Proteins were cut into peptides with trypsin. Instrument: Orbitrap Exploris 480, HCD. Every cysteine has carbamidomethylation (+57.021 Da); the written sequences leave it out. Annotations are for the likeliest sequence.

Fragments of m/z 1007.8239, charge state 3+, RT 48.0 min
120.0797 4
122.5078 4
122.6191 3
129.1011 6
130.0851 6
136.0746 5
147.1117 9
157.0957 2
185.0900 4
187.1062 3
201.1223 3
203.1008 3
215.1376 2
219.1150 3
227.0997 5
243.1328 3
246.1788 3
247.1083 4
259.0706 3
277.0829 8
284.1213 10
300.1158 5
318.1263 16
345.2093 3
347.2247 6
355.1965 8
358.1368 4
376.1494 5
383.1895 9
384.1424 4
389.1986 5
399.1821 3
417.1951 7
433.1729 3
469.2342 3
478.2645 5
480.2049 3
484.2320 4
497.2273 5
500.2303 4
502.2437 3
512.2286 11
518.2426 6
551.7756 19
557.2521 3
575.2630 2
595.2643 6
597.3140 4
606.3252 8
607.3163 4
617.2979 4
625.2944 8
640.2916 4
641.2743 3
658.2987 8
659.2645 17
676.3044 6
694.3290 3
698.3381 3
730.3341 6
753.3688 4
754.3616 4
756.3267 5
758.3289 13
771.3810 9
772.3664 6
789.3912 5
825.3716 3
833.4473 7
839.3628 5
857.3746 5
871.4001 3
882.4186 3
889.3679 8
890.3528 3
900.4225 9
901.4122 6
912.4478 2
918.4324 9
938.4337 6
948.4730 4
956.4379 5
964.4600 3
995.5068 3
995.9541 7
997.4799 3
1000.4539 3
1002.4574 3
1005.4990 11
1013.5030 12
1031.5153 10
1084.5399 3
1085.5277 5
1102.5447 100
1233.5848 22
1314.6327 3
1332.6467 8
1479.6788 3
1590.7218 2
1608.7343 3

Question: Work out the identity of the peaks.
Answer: {"129.1011": "y(1)-H2O+", "130.0851": "y(1)-NH3+", "147.1117": "y(1)+", "157.0957": "int. GV", "185.0900": "b(2)-H2O+", "201.1223": "int. VT", "203.1008": "b(2)+", "215.1376": "int. TI", "219.1150": "int. M[Oxidation]V-CO", "227.0997": "int. PE", "243.1328": "int. IE", "246.1788": "y(2)+", "247.1083": "int. M[Oxidation]V", "259.0706": "int. EM[Oxidation]-H2O", "277.0829": "int. EM[Oxidation]", "284.1213": "int. PEG", "300.1158": "b(3)-H2O+", "318.1263": "b(3)+", "347.2247": "y(3)+", "358.1368": "int. VEM[Oxidation]-H2O", "376.1494": "int. VEM[Oxidation]", "383.1895": "int. PEGV", "389.1986": "a(4)+", "399.1821": "b(4)-H2O+", "417.1951": "b(4)+", "433.1729": "int. GVEM[Oxidation]", "478.2645": "y(4)+", "497.2273": "int. PGDNI", "500.2303": "b(5)-H2O+", "512.2286": "int. PEGVE", "518.2426": "b(5)+", "551.7756": "y(10)++", "557.2521": "b(6)-H2O+", "575.2630": "b(6)+", "606.3252": "y(5)+", "617.2979": "y(11)++", "658.2987": "b(7)-H2O+", "659.2645": "int. PEGVEM[Oxidation]", "676.3044": "b(7)+", "771.3810": "b(8)-H2O+", "789.3912": "b(8)+", "833.4473": "y(7)+", "900.4225": "b(9)-H2O+", "918.4324": "b(9)+", "938.4337": "y(17)-H2O++", "948.4730": "y(8)+", "995.9541": "y(18)++", "1005.4990": "y(9)+", "1013.5030": "b(10)-H2O+", "1031.5153": "b(10)+", "1084.5399": "y(10)-H2O+", "1085.5277": "y(10)-NH3+", "1102.5447": "y(10)+", "1233.5848": "y(11)+", "1314.6327": "b(13)+", "1332.6467": "y(12)+", "1479.6788": "y(13)+", "1590.7218": "y(14)-H2O+", "1608.7343": "y(14)+"}

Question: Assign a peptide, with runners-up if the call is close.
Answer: TTDVTGTIELPEGVEM[Oxidation]VMPGDNIQMTVK
Confidence: 99%

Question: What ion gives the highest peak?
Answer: m/z: 1102.5447 | Ion: y(10)+ | Description: the last 10 residues (PGDNIQMTVK), charge 1+

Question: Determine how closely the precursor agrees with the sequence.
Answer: The deviation from the calculated m/z of 1007.8204 is +3.5 ppm.